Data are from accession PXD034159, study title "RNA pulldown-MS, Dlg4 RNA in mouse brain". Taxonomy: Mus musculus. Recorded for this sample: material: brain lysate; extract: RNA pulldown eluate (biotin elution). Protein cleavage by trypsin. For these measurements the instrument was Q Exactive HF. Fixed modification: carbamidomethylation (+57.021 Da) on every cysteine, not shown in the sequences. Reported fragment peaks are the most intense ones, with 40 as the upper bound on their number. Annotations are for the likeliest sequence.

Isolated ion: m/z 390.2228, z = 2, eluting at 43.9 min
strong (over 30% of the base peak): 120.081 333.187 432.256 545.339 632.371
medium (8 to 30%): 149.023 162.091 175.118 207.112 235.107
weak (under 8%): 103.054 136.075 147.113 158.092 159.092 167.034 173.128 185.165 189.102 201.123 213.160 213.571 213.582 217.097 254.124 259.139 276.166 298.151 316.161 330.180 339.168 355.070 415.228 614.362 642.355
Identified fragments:
mz,ion
175.118,y_1
276.166,y_2
333.187,y_3
432.256,y_4
545.339,y_5
632.371,y_6
235.107,b_2
158.092,y_1-NH3
259.139,y_2-NH3
316.161,y_3-NH3
415.228,y_4-NH3
614.362,y_6-H2O
217.097,b_2-H2O
330.180,b_3-H2O
207.112,a_2
173.128,internal-SI-CO
185.165,internal-IV-CO
201.123,internal-SI
213.160,internal-IV
120.081,Imm-F
Sequences that fit:
* FSIVGTR (confidence 0.99)
Mods: none | Elemental formula: C35H58N10O10 | From protein: Tropomodulin-1 (Tmod1, P49813) | Position in protein: 229-235 | Protein's organism: Mus musculus | Measured neutral mass: 778.431 Da | Order taken from the database: none